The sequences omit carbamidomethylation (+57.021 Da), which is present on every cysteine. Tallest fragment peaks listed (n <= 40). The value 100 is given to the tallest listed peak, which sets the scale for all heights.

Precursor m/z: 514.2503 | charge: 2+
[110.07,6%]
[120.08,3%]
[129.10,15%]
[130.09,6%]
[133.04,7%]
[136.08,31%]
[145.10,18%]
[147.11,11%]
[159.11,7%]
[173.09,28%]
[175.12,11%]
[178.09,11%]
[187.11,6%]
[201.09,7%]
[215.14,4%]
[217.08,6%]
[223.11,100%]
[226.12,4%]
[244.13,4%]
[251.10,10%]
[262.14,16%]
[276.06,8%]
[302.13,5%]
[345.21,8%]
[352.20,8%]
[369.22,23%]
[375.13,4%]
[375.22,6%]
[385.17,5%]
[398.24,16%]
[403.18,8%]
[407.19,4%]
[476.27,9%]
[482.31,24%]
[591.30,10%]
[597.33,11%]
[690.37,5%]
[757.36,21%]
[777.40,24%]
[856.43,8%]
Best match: SYSVDTLDK
Est. probability: 0.99
Also possible: none
Modifications: none
Molecular formula: C44H70N10O18
Error: -0.9 ppm
Matched intensity: 55%
Labelled peaks:
129.10,y1-H2O+
130.09,y1-NH3+
136.08,immonium Y
147.11,y1+
159.11,int. SV-CO
187.11,int. SV
215.14,int. TL
217.08,int. DT
223.11,a2+
244.13,y2-H2O+
251.10,b2+
262.14,y2+
302.13,int. SVD
375.22,y3+
403.18,int. SVDT
476.27,y4+
591.30,y5+
690.37,y6+
777.40,y7+

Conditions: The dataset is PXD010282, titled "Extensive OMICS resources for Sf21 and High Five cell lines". Organisms in this study: Spodoptera frugiperda and Trichoplusia ni. Sample details: strain: Sf21; material: cells; extract: tryptic peptides, high pH reversed-phase prefractionated; method: MaxQuant Andromeda peak list, HCD FTMS. Protease used: trypsin. Charge deconvolution was applied to those fragments whose charge was readable.